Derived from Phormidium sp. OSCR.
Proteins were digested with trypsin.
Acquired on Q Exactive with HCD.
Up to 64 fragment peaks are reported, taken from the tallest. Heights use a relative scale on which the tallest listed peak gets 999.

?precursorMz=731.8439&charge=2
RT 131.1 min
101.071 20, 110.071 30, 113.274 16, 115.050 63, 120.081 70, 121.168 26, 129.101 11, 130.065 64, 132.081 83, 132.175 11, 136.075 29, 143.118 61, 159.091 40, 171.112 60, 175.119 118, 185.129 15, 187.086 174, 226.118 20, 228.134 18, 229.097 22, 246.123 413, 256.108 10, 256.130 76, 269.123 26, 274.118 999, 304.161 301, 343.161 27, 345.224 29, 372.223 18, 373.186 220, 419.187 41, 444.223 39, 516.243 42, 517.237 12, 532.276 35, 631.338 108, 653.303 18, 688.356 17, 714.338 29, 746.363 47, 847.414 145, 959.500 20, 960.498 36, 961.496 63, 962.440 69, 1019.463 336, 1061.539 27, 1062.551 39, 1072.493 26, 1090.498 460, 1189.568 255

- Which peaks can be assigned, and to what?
  175.119 y1 +R, 304.161 y2 +E, 419.187 y3 +D, 532.276 y4 +L, 631.338 y5 +V, 746.363 y6 +D, 847.414 y7 +T, 962.440 y8 +D, 1019.463 y9 +G, 1090.498 y10 +A, 1189.568 y11 +V, 274.118 b2 +SW, 373.186 b3 +V, 444.223 b4 +A, 1072.493 y10-H2O, 256.108 b2-H2O, 246.123 a2, 143.118 internal-VA-CO, 171.112 internal-VA, 228.134 internal-VAG, 343.161 internal-VAGD, 159.091 imm(W)

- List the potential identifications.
  1. SWVAGDTDVLDER (near certain)

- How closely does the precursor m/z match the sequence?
  Theory gives m/z 731.8441; the error is then -0.2 ppm.

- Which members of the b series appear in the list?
  b2, b3 and b4.